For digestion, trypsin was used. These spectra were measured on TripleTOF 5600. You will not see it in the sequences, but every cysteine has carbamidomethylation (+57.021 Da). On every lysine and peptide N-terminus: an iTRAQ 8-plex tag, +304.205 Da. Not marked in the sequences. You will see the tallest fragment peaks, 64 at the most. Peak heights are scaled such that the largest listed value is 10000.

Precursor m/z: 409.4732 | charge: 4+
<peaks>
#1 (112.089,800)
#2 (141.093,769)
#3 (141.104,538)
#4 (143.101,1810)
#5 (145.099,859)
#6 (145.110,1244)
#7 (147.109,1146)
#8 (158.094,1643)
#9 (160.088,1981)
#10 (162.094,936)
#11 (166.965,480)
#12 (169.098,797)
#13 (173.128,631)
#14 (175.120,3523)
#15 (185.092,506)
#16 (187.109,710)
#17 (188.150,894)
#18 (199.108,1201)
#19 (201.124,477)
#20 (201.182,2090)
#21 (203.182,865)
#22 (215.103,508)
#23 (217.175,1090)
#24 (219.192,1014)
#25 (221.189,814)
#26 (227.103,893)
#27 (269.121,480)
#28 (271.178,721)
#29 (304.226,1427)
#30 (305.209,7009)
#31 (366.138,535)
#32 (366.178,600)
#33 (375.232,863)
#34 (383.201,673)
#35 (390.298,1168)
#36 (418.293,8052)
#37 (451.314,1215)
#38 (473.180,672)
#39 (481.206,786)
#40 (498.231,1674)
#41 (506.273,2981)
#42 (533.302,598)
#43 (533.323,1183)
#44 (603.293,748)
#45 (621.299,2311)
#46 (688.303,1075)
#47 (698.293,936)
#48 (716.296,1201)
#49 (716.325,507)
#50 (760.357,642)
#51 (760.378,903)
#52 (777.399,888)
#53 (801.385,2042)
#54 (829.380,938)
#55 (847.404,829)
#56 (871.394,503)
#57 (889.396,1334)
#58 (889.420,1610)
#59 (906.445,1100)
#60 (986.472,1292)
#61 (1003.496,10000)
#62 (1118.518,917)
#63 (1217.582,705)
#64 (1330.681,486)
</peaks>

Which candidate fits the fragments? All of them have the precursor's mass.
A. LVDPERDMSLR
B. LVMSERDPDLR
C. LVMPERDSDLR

A, namely LVDPERDMSLR. Ion types: b and y; matched: 10 for A, 4 for B and 4 for C.

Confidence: 99%
Fragment assignments: 175.120 [y1]; 375.232 [y3]; 506.273 [y4]; 621.299 [y5]; 777.399 [y6]; 906.445 [y7]; 1003.496 [y8]; 1118.518 [y9]; 1217.582 [y10]; 418.293 [b1]; 158.094 [y1-NH3]; 271.178 [y2-NH3]; 603.293 [y5-H2O]; 760.378 [y6-NH3]; 889.420 [y7-NH3]; 986.472 [y8-NH3]; 390.298 [a1]; 173.128 [internal SL-CO]; 187.109 [internal VD-CO]; 199.108 [internal PE-CO]; 201.124 [internal SL]; 215.103 [internal VD]; 227.103 [internal PE]; 383.201 [internal PER]; 498.231 [internal DPER]; 716.296 [internal PERDMS]; 305.209 [whole tag]